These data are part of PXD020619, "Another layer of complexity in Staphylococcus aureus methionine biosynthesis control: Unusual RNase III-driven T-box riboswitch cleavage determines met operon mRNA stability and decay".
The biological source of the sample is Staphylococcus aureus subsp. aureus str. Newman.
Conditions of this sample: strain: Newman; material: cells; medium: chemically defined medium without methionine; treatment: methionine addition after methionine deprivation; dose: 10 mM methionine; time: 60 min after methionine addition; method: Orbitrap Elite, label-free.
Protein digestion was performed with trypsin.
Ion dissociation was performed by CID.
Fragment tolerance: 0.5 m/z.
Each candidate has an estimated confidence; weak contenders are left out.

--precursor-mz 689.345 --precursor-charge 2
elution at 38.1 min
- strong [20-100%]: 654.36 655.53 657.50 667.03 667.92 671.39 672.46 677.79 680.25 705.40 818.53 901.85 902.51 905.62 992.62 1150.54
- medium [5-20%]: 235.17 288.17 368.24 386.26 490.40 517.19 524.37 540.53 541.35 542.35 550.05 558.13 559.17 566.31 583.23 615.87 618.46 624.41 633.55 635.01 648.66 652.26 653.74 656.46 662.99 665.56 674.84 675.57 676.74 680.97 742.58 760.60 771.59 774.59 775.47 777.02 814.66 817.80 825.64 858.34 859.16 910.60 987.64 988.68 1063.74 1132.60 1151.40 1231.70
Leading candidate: (cam)-VASASSLSQDEVK (confidence 0.65)
Measured neutral mass: 1376.675 Da
Fragment matches: b4-18 368.24, b4 386.26, y4 490.40, b6-18 542.35, y5 618.46, prec-18^2 680.25, y6 705.40, b8 760.60, y7 818.53, y8 905.62, y9 992.62, y10 1063.74, b11 1132.60, y11 1150.54, y11 isotope 1151.40, b12 1231.70